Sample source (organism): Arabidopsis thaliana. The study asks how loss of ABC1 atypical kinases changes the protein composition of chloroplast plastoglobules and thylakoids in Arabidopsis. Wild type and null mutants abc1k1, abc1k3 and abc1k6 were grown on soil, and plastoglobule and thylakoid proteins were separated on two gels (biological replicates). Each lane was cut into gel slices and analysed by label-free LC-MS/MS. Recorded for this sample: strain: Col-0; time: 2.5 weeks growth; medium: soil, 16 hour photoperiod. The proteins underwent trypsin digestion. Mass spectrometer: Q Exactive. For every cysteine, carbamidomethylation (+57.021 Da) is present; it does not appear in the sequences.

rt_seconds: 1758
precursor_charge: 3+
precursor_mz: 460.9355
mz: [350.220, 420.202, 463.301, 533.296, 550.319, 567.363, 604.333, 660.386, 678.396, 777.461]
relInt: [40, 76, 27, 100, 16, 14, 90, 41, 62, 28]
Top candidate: LVHISQVALGESK
Match probability: 0.99
Stretches of unproven order: L1-H3, S5-Q6, L9-K13
What each peak is: 533.30 = y5; 604.33 = y6; 678.40 = b6; 660.39 = b6-H2O; 350.22 = b3; 777.46 = b7; 463.30 = b4